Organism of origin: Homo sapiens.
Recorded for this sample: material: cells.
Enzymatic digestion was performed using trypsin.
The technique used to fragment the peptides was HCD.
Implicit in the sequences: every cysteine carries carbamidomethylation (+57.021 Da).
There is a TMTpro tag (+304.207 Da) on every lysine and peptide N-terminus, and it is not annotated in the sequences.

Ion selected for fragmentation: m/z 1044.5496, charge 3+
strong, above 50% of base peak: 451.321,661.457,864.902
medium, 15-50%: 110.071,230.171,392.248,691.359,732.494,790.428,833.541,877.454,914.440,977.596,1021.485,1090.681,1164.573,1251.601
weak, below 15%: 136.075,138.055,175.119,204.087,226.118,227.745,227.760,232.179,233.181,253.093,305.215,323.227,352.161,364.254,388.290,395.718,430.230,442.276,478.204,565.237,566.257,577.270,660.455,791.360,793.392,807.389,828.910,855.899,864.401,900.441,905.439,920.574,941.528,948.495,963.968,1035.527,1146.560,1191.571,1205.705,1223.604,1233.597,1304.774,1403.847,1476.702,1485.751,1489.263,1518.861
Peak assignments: y1 +K (451.321); y3 +PL (661.457); y4 +A (732.494); y5 +T (833.541); y6 +S (920.574); y7 +G (977.596); y8 +L (1090.681); y9 +D (1205.705); y10 +V (1304.774); y11 +V (1403.847); y12 +D (1518.861); b1 +S (392.248); b4 +PSD (691.359); b5 +V (790.428); b6 +S (877.454); b7 +A (948.495); b8 +S (1035.527); b9 +E (1164.573); b10 +S (1251.601); b12 +PQ (1476.702); b13^2 +H (807.389); b14^2 +D (864.902); b15^2 +V (914.440); b16^2 +V (963.968); b17^2 +D (1021.485); b9-18 (1146.560); b10-18 (1233.597); b14-18^2 (855.899); b15-18^2 (905.439); b21-18^2 (1191.571); a1 (364.254); a10 (1223.604); internal PQ (226.118); internal HD (253.093); internal HDV (352.161); internal PQHD (478.204); internal PQHDV (577.270); Imm-H (110.071); cleaved tag (305.215)
Assignment: SPSDVSASESPQHDVVDLGSTAPLK (0.99)
Modified residues: only the fixed ones
Molecular formula: C122[13C]14H221N31[15N]4O48
Calculated mass: 3130.6279 Da
Error: -0.3 ppm
Explained intensity: 82%
Species: Homo sapiens
Observed mass: 3130.627 Da